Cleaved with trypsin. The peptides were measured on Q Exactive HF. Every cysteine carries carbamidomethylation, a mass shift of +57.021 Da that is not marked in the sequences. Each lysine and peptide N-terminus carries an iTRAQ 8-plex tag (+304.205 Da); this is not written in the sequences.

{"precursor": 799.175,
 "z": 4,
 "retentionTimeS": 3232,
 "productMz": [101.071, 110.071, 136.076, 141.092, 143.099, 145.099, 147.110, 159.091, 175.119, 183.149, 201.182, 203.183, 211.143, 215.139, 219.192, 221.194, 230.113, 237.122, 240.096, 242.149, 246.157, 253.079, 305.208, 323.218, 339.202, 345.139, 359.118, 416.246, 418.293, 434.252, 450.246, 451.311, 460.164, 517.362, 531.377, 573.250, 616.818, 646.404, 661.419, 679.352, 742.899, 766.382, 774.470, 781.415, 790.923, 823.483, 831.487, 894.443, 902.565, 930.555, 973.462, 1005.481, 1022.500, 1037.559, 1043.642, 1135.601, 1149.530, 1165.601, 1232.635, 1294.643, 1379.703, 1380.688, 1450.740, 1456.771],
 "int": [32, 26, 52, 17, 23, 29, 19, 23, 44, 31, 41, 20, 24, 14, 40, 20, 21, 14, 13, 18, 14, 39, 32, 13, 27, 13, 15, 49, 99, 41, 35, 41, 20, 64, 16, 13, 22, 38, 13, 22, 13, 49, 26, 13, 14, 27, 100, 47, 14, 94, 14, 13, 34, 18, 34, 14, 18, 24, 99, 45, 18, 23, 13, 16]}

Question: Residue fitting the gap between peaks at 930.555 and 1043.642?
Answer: Gap 113.087: leucine or isoleucine (L/I), residue mass 113.084.

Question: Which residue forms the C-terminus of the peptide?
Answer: R, that is, arginine.

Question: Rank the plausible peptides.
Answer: LVEQGVLTQDDLQAFPLQQSTQGFAR, 0.99

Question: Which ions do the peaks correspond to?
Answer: immonium Q 101.071, y_1+ 175.119, internal PL-CO 183.149, internal PL 211.143, internal LT 215.139, internal TQ 230.113, internal LQ 242.149, y_2+ 246.157, internal PLQ 339.202, internal TQD 345.139, internal QDD 359.118, b_1+ 418.293, y_4+ 450.246, internal TQDD 460.164, b_2+ 517.362, y_11++ 616.818, b_3+ 646.404, y_6+ 679.352, y_7+ 766.382, b_4+ 774.470, b_5+ 831.487, y_8+ 894.443, a_6+ 902.565, b_6+ 930.555, y_9-NH3+ 1005.481, y_9+ 1022.500, b_7+ 1043.642, y_11+ 1232.635, y_12+ 1379.703, y_13+ 1450.740

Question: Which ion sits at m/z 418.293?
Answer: Assignment for m/z 418.293: b_1+, i.e. the first residue (L), charge 1+.

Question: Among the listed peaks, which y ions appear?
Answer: y1, y2, y4, y6, y7, y8, y9, y11, y12 and y13.

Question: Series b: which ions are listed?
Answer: b1, b2, b3, b4, b5, b6 and b7.